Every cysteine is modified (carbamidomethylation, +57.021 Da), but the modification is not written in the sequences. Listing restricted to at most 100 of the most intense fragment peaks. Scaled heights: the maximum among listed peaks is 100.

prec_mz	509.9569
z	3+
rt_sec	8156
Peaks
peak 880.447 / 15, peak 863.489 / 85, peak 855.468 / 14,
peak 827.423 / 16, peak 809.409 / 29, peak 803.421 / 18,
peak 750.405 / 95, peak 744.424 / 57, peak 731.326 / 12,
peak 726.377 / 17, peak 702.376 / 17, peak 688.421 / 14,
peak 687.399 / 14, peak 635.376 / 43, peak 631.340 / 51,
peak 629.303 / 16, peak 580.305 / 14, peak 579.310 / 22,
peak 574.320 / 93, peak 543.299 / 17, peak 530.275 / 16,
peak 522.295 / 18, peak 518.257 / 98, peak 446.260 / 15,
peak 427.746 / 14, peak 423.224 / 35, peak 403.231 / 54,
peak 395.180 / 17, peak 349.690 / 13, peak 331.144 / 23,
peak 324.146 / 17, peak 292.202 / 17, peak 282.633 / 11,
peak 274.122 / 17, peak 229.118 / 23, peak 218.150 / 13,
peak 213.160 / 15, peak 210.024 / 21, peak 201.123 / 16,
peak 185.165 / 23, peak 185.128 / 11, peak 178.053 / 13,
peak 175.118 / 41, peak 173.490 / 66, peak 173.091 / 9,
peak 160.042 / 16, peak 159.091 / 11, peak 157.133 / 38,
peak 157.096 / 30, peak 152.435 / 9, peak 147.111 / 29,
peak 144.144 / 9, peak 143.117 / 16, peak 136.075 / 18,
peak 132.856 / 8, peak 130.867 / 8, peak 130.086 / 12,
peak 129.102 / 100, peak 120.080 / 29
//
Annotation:
| m/z | ion |
|---|---|
| 129.102 | y1-H2O |
| 130.086 | y1-NH3 |
| 147.111 | y1 |
| 185.165 | a2 |
| 201.123 | y2-NH3 |
| 213.160 | b2 |
| 218.150 | y2 |
| 331.144 | int LCG |
| 446.260 | y4 |
| 543.299 | b5 |
| 574.320 | y6 |
| 687.399 | y7 |
| 744.424 | y8 |
Interpretation: VLLCGLQGLGAEVAK (prob. 0.99)
Modifications: only the fixed ones | Formula: C67H118N18O20S | Error: -0.1 ppm | Cleavages seen: 8 of 14 | Observed mass: 1526.849 Da

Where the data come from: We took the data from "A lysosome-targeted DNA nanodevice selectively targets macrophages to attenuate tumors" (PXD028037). The sample was taken from Mus musculus. The proteins underwent trypsin digestion. Spectra from Orbitrap Fusion Lumos, fragmentation method HCD.